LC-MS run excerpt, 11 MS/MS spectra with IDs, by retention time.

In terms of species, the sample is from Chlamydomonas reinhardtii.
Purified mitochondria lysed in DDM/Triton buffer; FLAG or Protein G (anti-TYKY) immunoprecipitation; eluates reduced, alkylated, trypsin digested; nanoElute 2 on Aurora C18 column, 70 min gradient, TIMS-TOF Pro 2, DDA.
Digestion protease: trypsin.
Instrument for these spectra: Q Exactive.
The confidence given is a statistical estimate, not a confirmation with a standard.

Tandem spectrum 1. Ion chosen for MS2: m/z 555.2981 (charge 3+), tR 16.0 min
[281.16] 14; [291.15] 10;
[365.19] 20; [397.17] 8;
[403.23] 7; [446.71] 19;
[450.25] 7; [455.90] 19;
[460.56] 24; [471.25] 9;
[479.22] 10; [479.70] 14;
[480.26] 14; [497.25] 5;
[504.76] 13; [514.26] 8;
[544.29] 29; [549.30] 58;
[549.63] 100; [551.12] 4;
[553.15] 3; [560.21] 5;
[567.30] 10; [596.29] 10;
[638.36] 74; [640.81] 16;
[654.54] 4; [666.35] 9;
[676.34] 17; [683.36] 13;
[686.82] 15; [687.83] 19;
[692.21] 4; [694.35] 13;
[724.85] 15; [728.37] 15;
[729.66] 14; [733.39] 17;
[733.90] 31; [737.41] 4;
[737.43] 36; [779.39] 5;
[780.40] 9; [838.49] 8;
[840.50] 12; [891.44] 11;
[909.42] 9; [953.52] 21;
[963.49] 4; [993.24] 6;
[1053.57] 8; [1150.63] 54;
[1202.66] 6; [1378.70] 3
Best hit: QAVTNPTNTVYATKR, fairly high
Annotation:
- 281.16: b3-H2O
- 514.26: b5
- 549.30: p-H2O 3+
- 549.63: p-NH3 3+
- 567.30: y10-NH3 2+
- 638.36: y5
- 683.36: y12 2+
- 694.35: b7-H2O
- 737.43: y6
- 838.49: y7
- 1053.57: y9
- 1150.63: y10

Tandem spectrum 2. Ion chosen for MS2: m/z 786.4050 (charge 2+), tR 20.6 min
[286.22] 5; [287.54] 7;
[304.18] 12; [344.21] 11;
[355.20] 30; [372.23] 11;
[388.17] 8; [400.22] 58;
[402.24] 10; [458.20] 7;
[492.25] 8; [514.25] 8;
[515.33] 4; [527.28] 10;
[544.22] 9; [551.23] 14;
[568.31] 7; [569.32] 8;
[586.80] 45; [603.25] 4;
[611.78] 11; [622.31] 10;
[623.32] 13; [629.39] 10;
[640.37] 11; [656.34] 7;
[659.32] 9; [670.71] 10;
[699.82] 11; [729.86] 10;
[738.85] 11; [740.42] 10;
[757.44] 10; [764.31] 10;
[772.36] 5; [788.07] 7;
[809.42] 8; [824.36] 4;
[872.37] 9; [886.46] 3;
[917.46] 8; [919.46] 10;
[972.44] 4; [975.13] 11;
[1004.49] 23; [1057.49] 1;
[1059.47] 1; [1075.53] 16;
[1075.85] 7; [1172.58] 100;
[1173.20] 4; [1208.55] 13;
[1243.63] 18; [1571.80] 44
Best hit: LSGAAPASC(cam)QNLVAGR, high
Annotation:
- 372.23: a5
- 400.22: b5
- 402.24: y4
- 515.33: y5
- 544.22: int(PASC(cam)Q)
- 568.31: b7
- 586.80: y11 2+
- 622.31: y12 2+
- 629.39: y6
- 729.86: y15 2+
- 757.44: y7
- 917.46: y8
- 1004.49: y9
- 1057.49: b11
- 1075.53: y10
- 1172.58: y11
- 1243.63: y12
- 1571.80: p

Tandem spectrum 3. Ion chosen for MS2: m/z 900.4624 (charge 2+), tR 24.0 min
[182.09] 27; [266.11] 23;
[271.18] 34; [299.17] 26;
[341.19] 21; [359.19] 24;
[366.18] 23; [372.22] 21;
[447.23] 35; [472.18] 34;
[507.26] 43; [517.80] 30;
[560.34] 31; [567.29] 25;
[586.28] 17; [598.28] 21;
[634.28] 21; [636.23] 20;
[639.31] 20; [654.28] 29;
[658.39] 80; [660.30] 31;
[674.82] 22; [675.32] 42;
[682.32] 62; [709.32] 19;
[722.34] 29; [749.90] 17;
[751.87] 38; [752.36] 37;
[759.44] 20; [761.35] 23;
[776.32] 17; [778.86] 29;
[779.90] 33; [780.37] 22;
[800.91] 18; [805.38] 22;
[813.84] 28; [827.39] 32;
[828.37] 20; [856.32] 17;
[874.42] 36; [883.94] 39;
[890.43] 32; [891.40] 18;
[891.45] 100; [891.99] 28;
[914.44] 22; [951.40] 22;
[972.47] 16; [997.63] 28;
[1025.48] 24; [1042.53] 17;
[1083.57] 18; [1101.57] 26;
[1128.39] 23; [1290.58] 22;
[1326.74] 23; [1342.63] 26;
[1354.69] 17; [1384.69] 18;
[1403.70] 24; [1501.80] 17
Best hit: QAVTANNENVTVLSDPK, fairly high
Annotation:
- 182.09: b2-H2O
- 271.18: a3
- 299.17: b3
- 359.19: y3
- 472.18: int(NNEN)
- 567.29: b6-H2O
- 658.39: y6
- 682.32: b7-NH3
- 800.91: y15 2+
- 828.37: b8
- 891.45: p-H2O 2+
- 1083.57: y10-H2O
- 1101.57: y10
- 1354.69: b13

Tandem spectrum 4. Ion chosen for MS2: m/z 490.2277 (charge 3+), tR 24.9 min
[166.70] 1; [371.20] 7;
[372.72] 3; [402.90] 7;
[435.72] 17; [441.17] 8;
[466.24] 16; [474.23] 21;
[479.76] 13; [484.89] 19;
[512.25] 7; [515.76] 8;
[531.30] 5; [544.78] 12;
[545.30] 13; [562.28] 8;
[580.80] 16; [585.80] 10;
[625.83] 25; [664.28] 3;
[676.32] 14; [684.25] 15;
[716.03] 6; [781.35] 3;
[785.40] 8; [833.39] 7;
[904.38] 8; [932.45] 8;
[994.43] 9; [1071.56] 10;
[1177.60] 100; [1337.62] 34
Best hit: MC(cam)FEVRDADVAR, fairly high
Annotation:
- 371.20: int(VRD)
- 515.76: y9 2+
- 531.30: y5
- 785.40: y7-NH3
- 1177.60: y10
- 1337.62: y11

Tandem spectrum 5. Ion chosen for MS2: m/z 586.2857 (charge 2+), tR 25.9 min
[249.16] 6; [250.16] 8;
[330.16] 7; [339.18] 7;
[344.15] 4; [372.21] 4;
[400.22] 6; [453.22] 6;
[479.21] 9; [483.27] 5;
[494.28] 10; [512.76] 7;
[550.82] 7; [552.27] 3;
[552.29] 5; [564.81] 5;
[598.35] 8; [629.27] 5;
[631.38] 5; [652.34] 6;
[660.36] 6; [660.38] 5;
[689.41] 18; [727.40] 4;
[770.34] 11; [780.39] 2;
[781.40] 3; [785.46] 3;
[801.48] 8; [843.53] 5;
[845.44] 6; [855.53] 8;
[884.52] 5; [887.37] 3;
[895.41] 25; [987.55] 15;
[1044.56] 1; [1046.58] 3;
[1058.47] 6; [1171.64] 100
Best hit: LYDEVVDYR, fairly high
Annotation:
- 249.16: a2
- 453.22: y3
- 552.27: y4
- 780.39: y6
- 895.41: y7
- 1058.47: y8

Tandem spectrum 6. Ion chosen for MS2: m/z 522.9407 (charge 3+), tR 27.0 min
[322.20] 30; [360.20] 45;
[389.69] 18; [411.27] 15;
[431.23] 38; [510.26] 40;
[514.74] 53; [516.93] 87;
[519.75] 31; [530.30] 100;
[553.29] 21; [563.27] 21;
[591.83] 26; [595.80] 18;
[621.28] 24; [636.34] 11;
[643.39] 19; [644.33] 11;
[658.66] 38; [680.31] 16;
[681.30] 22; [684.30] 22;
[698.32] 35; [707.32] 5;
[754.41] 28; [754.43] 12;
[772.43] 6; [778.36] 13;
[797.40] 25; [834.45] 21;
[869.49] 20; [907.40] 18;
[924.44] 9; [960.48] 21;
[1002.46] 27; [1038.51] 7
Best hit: QVGHFEPELVAGRGA, fairly high
Annotation:
- 322.20: y7 2+
- 360.20: y4
- 431.23: y5
- 510.26: b9-H2O 2+
- 516.93: p-H2O 3+
- 530.30: y6
- 595.80: b11-NH3 2+
- 643.39: y7
- 680.31: b6-H2O
- 681.30: b6-NH3
- 698.32: b6
- 754.43: y8-H2O
- 772.43: y8
- 778.36: b7-NH3
- 869.49: y9
- 907.40: b8-NH3

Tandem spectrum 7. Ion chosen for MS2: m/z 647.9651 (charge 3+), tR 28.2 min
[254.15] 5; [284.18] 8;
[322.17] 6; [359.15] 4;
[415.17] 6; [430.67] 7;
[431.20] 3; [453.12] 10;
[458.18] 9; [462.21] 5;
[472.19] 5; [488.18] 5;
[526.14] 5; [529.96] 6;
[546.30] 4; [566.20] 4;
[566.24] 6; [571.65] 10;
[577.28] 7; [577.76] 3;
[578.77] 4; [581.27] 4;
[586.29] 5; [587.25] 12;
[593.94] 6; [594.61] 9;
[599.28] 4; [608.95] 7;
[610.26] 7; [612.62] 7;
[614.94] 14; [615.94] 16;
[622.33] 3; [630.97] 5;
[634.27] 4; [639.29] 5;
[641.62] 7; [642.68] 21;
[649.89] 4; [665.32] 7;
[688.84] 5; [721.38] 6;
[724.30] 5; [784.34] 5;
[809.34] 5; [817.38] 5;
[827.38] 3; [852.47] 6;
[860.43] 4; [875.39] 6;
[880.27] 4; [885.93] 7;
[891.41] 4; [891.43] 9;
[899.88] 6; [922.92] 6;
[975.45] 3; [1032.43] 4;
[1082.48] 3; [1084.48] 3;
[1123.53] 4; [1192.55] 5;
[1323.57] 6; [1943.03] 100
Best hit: VPGMSDVPHAYDELM(ox)HK, fairly high
Annotation:
- 254.15: b3
- 284.18: y2
- 431.20: y3
- 577.76: b11 2+
- 587.25: b6
- 614.94: y16 3+

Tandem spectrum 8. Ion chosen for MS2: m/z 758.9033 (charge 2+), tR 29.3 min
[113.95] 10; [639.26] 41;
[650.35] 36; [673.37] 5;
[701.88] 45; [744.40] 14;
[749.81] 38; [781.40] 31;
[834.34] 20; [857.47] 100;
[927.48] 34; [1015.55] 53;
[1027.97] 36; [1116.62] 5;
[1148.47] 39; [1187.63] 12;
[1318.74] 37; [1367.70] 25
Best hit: LSEATASLAELQQR, fairly high
Annotation:
- 673.37: y5
- 744.40: y6
- 857.47: y7
- 927.48: y8-NH3
- 1015.55: y9
- 1116.62: y10
- 1187.63: y11

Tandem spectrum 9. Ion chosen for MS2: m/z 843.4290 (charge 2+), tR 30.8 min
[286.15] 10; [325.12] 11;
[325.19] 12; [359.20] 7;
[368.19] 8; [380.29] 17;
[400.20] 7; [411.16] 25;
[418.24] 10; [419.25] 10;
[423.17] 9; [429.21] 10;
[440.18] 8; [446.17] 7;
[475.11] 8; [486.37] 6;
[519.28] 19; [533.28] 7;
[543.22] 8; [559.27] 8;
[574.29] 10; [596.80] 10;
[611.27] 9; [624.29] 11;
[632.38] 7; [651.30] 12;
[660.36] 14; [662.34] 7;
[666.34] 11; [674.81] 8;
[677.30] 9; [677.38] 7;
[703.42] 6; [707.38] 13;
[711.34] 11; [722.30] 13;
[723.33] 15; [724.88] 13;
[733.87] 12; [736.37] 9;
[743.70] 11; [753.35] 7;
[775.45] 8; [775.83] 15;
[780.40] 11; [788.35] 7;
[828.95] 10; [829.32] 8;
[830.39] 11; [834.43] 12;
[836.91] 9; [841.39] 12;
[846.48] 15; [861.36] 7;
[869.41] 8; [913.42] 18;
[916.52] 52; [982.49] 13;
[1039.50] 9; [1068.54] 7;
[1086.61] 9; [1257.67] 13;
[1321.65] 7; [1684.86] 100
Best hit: AGGGADGGGGLAAAAITATAR, fairly high
Annotation:
- 411.16: b6-H2O
- 418.24: y4
- 519.28: y5
- 543.22: b8
- 632.38: y6
- 703.42: y7
- 834.43: p-H2O 2+
- 841.39: b12
- 916.52: y10
- 1086.61: y12
- 1257.67: y15
- 1321.65: b18-H2O

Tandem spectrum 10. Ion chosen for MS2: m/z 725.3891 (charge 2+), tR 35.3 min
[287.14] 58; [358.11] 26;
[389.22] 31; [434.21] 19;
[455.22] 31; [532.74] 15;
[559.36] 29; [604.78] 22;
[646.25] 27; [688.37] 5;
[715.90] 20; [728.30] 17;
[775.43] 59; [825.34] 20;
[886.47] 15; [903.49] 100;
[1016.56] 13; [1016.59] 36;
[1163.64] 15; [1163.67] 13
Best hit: SAQFIQESVATLR, fairly high
Annotation:
- 287.14: b3
- 434.21: b4
- 559.36: y5
- 775.43: y7
- 886.47: y8-NH3
- 903.49: y8
- 1016.56: y9
- 1163.64: y10

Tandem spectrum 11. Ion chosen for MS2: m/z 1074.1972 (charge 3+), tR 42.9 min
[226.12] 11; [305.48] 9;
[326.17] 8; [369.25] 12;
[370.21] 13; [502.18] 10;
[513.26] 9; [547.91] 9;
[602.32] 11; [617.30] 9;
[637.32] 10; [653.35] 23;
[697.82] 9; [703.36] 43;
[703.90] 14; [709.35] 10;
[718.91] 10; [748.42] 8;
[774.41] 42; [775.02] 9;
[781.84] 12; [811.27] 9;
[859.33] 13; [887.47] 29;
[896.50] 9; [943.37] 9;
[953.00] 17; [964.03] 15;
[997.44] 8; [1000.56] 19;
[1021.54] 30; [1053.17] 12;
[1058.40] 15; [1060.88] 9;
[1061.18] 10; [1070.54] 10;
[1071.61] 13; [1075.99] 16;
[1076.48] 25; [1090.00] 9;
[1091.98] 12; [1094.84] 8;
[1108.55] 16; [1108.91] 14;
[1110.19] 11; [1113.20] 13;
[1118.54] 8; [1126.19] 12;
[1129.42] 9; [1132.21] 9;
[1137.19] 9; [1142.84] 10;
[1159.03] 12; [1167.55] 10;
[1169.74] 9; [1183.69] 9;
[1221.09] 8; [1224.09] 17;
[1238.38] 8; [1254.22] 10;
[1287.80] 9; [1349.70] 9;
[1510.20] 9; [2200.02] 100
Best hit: QLQPGQQLQPGSGGVDEDEDAALLAADVAEAK, fairly high
Annotation:
- 370.21: b3
- 703.36: y7
- 774.41: y8
- 887.47: y9
- 1000.56: y10
- 1021.54: b9
- 1071.61: y11
- 1091.98: y23-NH3 2+
- 1221.09: y25 2+
- 2200.02: y23